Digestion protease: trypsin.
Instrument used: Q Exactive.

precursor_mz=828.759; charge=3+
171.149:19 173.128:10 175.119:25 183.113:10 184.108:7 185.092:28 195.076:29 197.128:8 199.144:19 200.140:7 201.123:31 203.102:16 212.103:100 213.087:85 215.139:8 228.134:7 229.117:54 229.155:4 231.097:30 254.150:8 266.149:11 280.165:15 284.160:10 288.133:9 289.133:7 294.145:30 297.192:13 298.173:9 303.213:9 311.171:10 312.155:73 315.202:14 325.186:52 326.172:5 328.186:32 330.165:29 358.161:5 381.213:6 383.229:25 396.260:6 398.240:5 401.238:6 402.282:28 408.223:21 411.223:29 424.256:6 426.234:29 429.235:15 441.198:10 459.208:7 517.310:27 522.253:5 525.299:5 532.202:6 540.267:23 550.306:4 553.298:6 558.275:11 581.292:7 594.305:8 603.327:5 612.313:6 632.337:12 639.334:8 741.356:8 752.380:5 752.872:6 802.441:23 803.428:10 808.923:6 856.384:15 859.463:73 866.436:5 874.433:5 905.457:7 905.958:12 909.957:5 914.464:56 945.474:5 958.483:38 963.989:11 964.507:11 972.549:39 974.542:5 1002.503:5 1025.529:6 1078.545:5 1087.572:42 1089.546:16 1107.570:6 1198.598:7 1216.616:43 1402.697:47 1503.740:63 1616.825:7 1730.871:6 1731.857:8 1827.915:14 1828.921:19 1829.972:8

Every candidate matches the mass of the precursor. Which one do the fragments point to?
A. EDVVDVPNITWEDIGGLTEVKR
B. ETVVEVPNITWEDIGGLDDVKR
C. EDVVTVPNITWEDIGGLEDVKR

Answer: B
Matching b and y ions: 5 for A, 23 for B and 4 for C.

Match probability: 99%
Explained peaks: 171.149 (VV-CO internal), 173.128 (TV-CO internal), 175.119 (y1), 183.113 (TV-H2O internal), 184.108 (PN-CO internal), 197.128 (VP internal), 199.144 (VV internal), 200.140 (NI-CO internal), 201.123 (TV internal), 203.102 (a2), 212.103 (PN internal), 213.087 (b2-H2O), 215.139 (IT internal), 228.134 (NI internal), 229.117 (VE internal), 231.097 (b2), 288.133 (TW internal), 303.213 (y2), 311.171 (VPN internal), 312.155 (b3-H2O), 325.186 (PNI internal), 326.172 (EVP internal), 328.186 (VVE internal), 330.165 (b3), 358.161 (EDI internal), 401.238 (a4), 402.282 (y3), 411.223 (b4-H2O), 424.256 (VPNI internal), 426.234 (PNIT internal), 429.235 (b4), 517.310 (y4), 532.202 (TWED internal), 540.267 (b5-H2O), 558.275 (b5), 612.313 (PNITW internal), 632.337 (y5), 639.334 (b6-H2O), 741.356 (PNITWE internal), 752.380 (y13 2+), 802.441 (y7), 808.923 (y14 2+), 859.463 (y8), 905.457 (y16-H2O 2+), 905.958 (y16-NH3 2+), 914.464 (y16 2+), 963.989 (y17 2+), 964.507 (b9-NH3), 972.549 (y9), 1087.572 (y10), 1198.598 (y11-H2O), 1216.616 (y11), 1402.697 (y12), 1503.740 (y13), 1616.825 (y14), 1730.871 (y15), 1827.915 (y16), 1828.921 (y16 13C)